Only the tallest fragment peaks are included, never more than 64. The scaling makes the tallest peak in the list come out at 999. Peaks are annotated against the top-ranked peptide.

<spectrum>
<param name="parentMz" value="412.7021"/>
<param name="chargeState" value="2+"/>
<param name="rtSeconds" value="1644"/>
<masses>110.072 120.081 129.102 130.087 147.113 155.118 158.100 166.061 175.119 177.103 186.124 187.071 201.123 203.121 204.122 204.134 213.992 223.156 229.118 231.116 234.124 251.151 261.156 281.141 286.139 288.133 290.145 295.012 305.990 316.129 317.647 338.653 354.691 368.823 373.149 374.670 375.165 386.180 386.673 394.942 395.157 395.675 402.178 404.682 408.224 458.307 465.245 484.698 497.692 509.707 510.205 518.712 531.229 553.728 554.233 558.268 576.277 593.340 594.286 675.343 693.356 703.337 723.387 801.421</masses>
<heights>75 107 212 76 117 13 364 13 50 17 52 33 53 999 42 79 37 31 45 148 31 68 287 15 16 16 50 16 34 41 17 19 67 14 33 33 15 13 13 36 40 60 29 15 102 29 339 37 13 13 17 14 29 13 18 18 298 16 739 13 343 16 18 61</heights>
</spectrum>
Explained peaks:
| m/z | ion |
|---|---|
| 120.081 | imm. F |
| 129.102 | y1-H2O |
| 130.087 | y1-NH3 |
| 147.113 | y1 |
| 186.124 | y2-H2O |
| 187.071 | internal EG |
| 201.123 | internal VE-CO |
| 203.121 | a2 |
| 204.134 | y2 |
| 229.118 | internal VE |
| 231.116 | b2 |
| 261.156 | y3 |
| 286.139 | internal VEG |
| 408.224 | y4 |
| 465.245 | y5 |
| 576.277 | y6-H2O |
| 594.286 | y6 |
| 675.343 | y7-H2O |
| 693.356 | y7 |
Peptide matches:
* MVEGFGGK, 99%
Chemical formula: C36H57N9O11S
Theoretical neutral mass: 823.3898 Da
Mass error: -0.2 ppm
Explained intensity: 71%
Backbone bonds with an ion: 7 of 7
Protein's organism: Homo sapiens
Neutral mass: 823.390 Da

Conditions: The biological source of the sample is Homo sapiens. The technique used to fragment the peptides was HCD.